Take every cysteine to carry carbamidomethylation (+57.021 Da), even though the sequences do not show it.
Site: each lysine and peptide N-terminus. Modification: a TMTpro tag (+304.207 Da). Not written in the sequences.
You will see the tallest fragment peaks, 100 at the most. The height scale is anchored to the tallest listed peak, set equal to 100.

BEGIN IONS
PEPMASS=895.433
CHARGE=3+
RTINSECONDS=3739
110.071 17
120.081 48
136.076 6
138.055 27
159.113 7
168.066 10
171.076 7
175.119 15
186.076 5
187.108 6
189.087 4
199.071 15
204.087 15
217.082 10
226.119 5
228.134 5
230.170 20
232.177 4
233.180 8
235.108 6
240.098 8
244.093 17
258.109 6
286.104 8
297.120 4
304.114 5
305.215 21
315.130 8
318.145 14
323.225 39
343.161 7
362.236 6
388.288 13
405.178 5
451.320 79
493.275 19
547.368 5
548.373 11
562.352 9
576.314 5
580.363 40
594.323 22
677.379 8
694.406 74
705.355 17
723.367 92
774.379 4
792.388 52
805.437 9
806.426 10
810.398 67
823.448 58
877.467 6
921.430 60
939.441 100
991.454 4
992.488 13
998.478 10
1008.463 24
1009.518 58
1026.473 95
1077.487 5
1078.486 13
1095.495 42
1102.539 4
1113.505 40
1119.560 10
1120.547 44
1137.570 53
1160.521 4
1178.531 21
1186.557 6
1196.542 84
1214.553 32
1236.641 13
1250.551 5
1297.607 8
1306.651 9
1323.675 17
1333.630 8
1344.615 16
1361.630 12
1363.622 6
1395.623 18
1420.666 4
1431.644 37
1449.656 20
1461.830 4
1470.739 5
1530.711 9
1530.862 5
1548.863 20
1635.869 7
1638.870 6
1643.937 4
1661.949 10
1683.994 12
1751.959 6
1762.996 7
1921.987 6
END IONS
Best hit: GMTESESSTFSVQDAENEK
Chance of being right: 99%
Other candidates: none found
Share of listed intensity explained: 74%
Bonds covered: 17 of 18
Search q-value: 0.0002
Measured neutral mass: 2683.277 Da
Peak identities: y1 451.320, y2 580.363, y3 694.406, y4 823.448, y6 1009.518, y7 1137.570, y8 1236.641, y9 1323.675, y10 1470.739, b1 362.236, b2 493.275, b3 594.323, b4 723.367, b5 810.398, b6 939.441, b7 1026.473, b8 1113.505, b9 1214.553, b10 1361.630, y2-H2O 562.352, y3-NH3 677.379, y4-H2O 805.437, y4-NH3 806.426, y6-NH3 992.488, y7-H2O 1119.560, y7-NH3 1120.547, y9-NH3 1306.651, b3-H2O 576.314, b4-H2O 705.355, b5-H2O 792.388, b6-H2O 921.430, b7-H2O 1008.463, b8-H2O 1095.495, b9-H2O 1196.542, a7 998.478, a9 1186.557, a10 1333.630, int SV-CO 159.113, int ST-H2O 171.076, int SV 187.108, int ST 189.087, int ES-H2O 199.071, int ES 217.082, int VQ 228.134, int FS 235.108, int QD 244.093, int SES-H2O 286.104, int SES 304.114, int QDA 315.130, int VQD 343.161, imm. F 120.081, tag ion 305.215

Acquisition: The sample derives from Rattus norvegicus. Sample conditions: material: hippocampus; time: young adult (8 weeks old at start); tmt mix: ethanol gavage and water gavage rats; fraction: 11. The peptides result from digestion with trypsin. Source instrument: Q Exactive HF.